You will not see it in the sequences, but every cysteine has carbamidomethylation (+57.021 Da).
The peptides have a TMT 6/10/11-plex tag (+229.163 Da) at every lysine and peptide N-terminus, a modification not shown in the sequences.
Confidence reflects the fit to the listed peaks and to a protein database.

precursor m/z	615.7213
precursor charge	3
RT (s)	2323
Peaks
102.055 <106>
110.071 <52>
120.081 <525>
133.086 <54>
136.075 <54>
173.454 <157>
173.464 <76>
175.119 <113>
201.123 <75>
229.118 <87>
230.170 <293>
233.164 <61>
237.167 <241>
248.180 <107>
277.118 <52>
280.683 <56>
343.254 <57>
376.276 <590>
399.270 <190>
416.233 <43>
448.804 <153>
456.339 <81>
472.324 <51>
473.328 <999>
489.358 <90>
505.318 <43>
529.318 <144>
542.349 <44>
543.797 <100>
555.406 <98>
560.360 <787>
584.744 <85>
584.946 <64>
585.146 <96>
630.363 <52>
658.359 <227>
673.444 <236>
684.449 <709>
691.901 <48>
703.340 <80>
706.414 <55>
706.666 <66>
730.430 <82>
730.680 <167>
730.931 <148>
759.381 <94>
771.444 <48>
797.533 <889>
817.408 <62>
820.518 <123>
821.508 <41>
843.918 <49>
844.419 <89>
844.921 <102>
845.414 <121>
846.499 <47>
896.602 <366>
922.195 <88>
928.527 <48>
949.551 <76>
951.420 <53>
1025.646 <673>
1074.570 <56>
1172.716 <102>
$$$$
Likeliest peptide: IIVELVEFISPK
Chance of being right: 0.99
Other contenders: none found
PTMs: only the fixed ones; Elemental formula: C83[13C]8H151N15[15N]2O22; Mass error: -0.4 ppm; Intensity explained: 67%; Bonds covered: 11 of 11; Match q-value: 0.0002; Protein's organism: Homo sapiens; Neutral mass: 1844.142 Da; Order taken from the database: none
Identified fragments: E immonium = 102.055, F immonium = 120.081, IS internal = 201.123, VE internal = 229.118, whole tag = 230.170, y2^2 = 237.167, EF internal = 277.118, y3^2 = 280.683, b1 = 343.254, y1 = 376.276, b2 = 456.339, y2 = 473.328, y3-H2O = 542.349, b3 = 555.406, y3 = 560.360, y4 = 673.444, b4 = 684.449, b5 = 797.533, y5 = 820.518, b6 = 896.602, y6 = 949.551, b7 = 1025.646, b8 = 1172.716

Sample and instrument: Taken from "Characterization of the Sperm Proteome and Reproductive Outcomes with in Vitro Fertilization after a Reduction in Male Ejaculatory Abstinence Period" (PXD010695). The sample was prepared from Homo sapiens. Recorded for this sample: material: sperm from semen; clinical group: normal. Proteins were cut into peptides with trypsin. MS instrument: Orbitrap Fusion | fragmentation: HCD.